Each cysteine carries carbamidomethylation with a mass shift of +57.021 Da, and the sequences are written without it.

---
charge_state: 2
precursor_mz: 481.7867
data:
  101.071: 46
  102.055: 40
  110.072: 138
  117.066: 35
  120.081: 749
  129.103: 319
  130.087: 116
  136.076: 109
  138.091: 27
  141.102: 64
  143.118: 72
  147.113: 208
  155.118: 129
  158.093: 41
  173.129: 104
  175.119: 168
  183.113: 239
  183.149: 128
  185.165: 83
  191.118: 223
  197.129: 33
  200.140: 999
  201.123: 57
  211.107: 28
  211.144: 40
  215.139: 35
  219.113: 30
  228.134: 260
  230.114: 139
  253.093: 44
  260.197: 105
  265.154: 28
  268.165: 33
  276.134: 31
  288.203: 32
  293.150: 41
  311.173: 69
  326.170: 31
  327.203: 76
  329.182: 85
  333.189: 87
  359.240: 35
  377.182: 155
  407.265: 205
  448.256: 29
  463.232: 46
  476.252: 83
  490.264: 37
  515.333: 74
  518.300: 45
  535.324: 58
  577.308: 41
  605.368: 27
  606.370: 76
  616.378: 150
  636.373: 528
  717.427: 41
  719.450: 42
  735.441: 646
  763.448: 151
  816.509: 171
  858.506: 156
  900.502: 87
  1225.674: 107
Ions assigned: y1 +K (147.11), y2 +L (260.20), y3 +F (407.27), y4 +Q (535.32), y4^2 (268.17), y5 +T (636.37), y6 +V (735.44), b2 +NL (228.13), b3 +V (327.20), y1-H2O (129.10), y1-NH3 (130.09), y4-NH3 (518.30), y6-H2O (717.43), b2-NH3 (211.11), a2 (200.14), int. VT-CO (173.13), int. VT-H2O (183.11), int. VT (201.12), int. TQ (230.11), int. QF (276.13), int. VTQ-H2O (311.17), int. VTQ (329.18), int. TQF (377.18), int. VTQF (476.25), int. TQFL (490.26), Q immonium (101.07), F immonium (120.08)
Match: NLVTQFLK (confidence 0.99)
Cleavages seen: 6 of 7 | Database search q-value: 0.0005 | Order taken from the database: N1-L2

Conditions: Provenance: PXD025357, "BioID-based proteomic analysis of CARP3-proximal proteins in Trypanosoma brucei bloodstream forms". The biological material was derived from Trypanosoma brucei. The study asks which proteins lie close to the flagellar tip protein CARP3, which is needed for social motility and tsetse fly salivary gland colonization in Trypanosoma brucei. Recorded for this sample: material: cells; time: bloodstream form. Proteolytic enzyme: trypsin. What were the spectra measured on? Q Exactive. Fragment m/z values are singly charged equivalents where a charge could be assigned, and as recorded otherwise.